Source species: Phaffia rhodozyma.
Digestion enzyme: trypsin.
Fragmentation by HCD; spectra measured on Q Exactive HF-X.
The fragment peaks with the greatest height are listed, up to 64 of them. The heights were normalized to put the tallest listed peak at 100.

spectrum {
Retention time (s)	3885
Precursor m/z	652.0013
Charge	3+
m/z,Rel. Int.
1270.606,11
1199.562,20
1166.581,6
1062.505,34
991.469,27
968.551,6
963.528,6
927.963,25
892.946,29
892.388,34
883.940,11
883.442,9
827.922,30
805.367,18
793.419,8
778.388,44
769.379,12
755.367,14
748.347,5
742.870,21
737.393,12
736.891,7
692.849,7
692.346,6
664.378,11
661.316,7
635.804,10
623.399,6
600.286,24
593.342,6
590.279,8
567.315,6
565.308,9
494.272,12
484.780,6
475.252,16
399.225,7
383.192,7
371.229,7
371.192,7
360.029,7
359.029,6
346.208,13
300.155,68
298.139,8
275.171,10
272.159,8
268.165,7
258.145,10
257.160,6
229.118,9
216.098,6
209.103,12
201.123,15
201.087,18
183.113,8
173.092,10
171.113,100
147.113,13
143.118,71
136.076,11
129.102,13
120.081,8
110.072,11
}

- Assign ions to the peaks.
  * 110.072 = immonium H
* 129.102 = y1-H2O
* 143.118 = a2
* 147.113 = y1
* 171.113 = b2
* 173.092 = int AT
* 201.087 = int AE
* 201.123 = int EV-CO
* 209.103 = int AH
* 216.098 = int GSA
* 229.118 = int EV
* 257.160 = y2-H2O
* 258.145 = y2-NH3
* 272.159 = a3
* 275.171 = y2
* 300.155 = b3
* 346.208 = y3
* 371.192 = int AEVA
* 371.229 = a4
* 399.225 = b4
* 475.252 = y4
* 590.279 = y5
* 600.286 = y12 2+
* 635.804 = y13 2+
* 661.316 = y6
* 692.346 = y14 2+
* 692.849 = y14 2+ iso1
* 742.870 = y15 2+
* 748.347 = y7
* 769.379 = y16-H2O 2+
* 778.388 = y16 2+
* 805.367 = y8
* 827.922 = y17 2+
* 883.442 = y18-H2O 2+
* 883.940 = y18-H2O 2+ iso1
* 927.963 = y19 2+
* 963.528 = b10
* 991.469 = y10
* 1062.505 = y11
* 1199.562 = y12
* 1270.606 = y13

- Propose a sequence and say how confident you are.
  VAEVATLAHAVSGSADEAQK 99%

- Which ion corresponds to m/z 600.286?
  m/z 600.286 is assigned as y12 2+, that is, the last 12 residues (HAVSGSADEAQK), charge 2+.